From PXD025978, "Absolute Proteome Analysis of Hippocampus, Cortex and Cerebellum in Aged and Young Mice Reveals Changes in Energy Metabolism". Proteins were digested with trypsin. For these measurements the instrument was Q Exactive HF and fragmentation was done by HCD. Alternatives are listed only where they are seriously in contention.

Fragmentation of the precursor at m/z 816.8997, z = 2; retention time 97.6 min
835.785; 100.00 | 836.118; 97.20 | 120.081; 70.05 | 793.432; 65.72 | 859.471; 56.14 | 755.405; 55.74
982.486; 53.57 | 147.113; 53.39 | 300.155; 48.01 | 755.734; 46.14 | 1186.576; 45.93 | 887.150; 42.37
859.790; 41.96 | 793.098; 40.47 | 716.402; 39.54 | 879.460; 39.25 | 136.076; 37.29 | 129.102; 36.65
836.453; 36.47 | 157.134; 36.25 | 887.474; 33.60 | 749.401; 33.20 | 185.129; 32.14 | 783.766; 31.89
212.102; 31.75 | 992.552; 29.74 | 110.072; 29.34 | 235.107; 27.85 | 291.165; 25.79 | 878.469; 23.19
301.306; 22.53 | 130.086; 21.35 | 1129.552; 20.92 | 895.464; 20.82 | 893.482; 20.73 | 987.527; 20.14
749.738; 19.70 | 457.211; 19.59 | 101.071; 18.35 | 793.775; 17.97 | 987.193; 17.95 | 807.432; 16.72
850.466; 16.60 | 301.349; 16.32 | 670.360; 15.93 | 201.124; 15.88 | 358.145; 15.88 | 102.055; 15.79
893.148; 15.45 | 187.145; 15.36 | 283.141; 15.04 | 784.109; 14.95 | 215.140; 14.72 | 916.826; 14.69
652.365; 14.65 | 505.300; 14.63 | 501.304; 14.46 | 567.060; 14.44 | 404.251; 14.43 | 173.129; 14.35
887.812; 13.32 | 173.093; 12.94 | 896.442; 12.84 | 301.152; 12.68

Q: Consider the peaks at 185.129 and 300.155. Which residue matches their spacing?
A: Here the gap is 115.026, a match for aspartate (D) with its residue mass of 115.027.

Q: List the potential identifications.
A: IADFGFSNEFTLGSK (0.99)

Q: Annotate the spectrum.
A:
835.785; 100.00 ? | 836.118; 97.20 ? | 120.081; 70.05 imm(F) | 793.432; 65.72 ? | 859.471; 56.14 ? | 755.405; 55.74 ?
982.486; 53.57 y9 | 147.113; 53.39 y1 | 300.155; 48.01 b3 | 755.734; 46.14 ? | 1186.576; 45.93 y11 | 887.150; 42.37 ?
859.790; 41.96 ? | 793.098; 40.47 ? | 716.402; 39.54 ? | 879.460; 39.25 ? | 136.076; 37.29 ? | 129.102; 36.65 y1-18
836.453; 36.47 ? | 157.134; 36.25 a2 | 887.474; 33.60 ? | 749.401; 33.20 ? | 185.129; 32.14 b2 | 783.766; 31.89 ?
212.102; 31.75 ? | 992.552; 29.74 ? | 110.072; 29.34 ? | 235.107; 27.85 ? | 291.165; 25.79 y3 | 878.469; 23.19 ?
301.306; 22.53 ? | 130.086; 21.35 y1-17 | 1129.552; 20.92 y10 | 895.464; 20.82 ? | 893.482; 20.73 ? | 987.527; 20.14 ?
749.738; 19.70 ? | 457.211; 19.59 ? | 101.071; 18.35 ? | 793.775; 17.97 ? | 987.193; 17.95 ? | 807.432; 16.72 ?
850.466; 16.60 ? | 301.349; 16.32 ? | 670.360; 15.93 ? | 201.124; 15.88 ? | 358.145; 15.88 ? | 102.055; 15.79 imm(E)
893.148; 15.45 ? | 187.145; 15.36 ? | 283.141; 15.04 ? | 784.109; 14.95 ? | 215.140; 14.72 ? | 916.826; 14.69 ?
652.365; 14.65 y6 | 505.300; 14.63 y5 | 501.304; 14.46 ? | 567.060; 14.44 ? | 404.251; 14.43 y4 | 173.129; 14.35 ?
887.812; 13.32 ? | 173.093; 12.94 ? | 896.442; 12.84 ? | 301.152; 12.68 ?

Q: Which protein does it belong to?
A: MAP/microtubule affinity-regulating kinase 4 (Mark4, Q8CIP4), residues 197 to 211.